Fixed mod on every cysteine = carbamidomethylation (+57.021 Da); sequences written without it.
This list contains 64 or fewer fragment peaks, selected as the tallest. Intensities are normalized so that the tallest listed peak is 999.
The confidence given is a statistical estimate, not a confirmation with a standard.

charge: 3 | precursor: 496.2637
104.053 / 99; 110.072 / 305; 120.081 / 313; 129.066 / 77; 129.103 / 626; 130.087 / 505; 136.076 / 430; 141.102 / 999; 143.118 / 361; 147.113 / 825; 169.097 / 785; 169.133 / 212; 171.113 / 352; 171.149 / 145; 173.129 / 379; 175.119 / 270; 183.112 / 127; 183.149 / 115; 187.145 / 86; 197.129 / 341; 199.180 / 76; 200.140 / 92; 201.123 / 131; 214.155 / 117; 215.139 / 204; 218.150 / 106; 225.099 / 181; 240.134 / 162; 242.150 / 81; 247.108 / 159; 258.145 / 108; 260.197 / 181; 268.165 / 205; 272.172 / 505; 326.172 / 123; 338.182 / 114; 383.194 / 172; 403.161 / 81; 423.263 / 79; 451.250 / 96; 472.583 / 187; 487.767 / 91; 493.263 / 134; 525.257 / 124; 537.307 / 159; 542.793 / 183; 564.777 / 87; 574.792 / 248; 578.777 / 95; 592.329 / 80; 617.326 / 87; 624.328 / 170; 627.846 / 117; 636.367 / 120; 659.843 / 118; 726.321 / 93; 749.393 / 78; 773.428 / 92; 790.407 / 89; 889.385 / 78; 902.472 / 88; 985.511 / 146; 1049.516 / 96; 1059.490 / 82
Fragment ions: 147.113: y1 +K | 260.197: y2 +I | 423.263: y3 +Y | 537.307: y4 +N | 636.367: y5 +V | 773.428: y6 +H | 902.472: y7 +E | 1049.516: y8 +M[+15.9949] | 525.257: y8(2+) | 574.792: y9(2+) +V | 624.328: y10(2+) +V | 659.843: y11(2+) +A | 472.583: y12(3+) +P | 169.097: b2 +AP | 240.134: b3 +A | 129.103: y1-H2O | 130.087: y1-NH3 | 985.511: y8-CH4SO | 493.263: y8-CH4SO(2+) | 542.793: y9-CH4SO(2+) | 592.329: y10-CH4SO(2+) | 627.846: y11-CH4SO(2+) | 141.102: a2 | 143.118: internal AV-CO | 171.113: internal AV | 268.165: internal PAV | 104.053: immonium M | 110.072: immonium H | 136.076: immonium Y
Rank 1: APAVVM[+15.9949]EHVNYIK (prob. 99%)
Mods: oxidation on M6 | Mass error: +2.9 ppm | Share of listed intensity explained: 61% | Species: Caenorhabditis elegans | Precursor neutral mass: 1485.769 Da | Order not shown by the fragments: none

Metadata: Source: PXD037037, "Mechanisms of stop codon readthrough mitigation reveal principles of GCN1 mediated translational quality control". Organisms in this study: Caenorhabditis elegans and Homo sapiens. Proteins were subjected to digestion with trypsin. Fragmentation by HCD; spectra measured on Q Exactive HF.